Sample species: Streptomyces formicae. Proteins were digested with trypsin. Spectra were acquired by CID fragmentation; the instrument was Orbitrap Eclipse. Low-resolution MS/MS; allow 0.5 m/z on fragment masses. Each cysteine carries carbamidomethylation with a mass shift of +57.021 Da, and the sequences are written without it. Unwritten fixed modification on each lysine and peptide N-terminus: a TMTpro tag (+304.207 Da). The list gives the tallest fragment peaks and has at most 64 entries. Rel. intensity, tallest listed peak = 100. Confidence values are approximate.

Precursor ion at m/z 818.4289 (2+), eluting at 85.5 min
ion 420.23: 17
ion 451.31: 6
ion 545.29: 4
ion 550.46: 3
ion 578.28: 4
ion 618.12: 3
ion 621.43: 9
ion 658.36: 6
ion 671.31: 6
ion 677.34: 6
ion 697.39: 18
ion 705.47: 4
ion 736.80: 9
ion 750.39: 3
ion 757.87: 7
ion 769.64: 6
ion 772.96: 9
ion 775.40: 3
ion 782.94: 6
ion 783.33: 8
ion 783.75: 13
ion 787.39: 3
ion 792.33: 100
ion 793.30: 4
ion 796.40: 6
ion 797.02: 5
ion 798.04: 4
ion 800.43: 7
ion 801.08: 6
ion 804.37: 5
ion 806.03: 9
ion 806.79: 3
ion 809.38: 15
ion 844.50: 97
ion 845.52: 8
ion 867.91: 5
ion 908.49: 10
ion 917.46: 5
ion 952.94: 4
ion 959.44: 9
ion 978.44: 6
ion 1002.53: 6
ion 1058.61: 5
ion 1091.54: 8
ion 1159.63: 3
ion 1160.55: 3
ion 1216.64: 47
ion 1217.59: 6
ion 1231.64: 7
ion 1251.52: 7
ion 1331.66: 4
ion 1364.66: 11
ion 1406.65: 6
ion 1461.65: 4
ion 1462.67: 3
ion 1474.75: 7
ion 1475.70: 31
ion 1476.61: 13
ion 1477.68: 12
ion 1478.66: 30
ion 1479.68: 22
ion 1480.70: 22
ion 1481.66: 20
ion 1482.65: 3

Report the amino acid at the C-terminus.
R, that is, arginine.

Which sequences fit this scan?
DGTVDWLCLPR
Estimated probability: 98%

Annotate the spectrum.
- 420.23: b1
- 545.29: y4
- 578.28: b3
- 658.36: y5
- 677.34: b4
- 792.33: b5
- 793.30: b5 13C
- 809.38: prec-H2O^2+
- 844.50: y6
- 845.52: y6 13C
- 959.44: y7
- 978.44: b6
- 1058.61: y8
- 1091.54: b7
- 1159.63: y9
- 1216.64: y10
- 1217.59: y10 13C
- 1251.52: b8
- 1364.66: b9
- 1461.65: b10
- 1462.67: b10 13C

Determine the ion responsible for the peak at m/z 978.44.
The signal at m/z 978.44 is annotated b6: the first 6 residues (DGTVDW), charge 1+.

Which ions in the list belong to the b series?
b1, b3, b4, b5, b6, b7, b8, b9 and b10.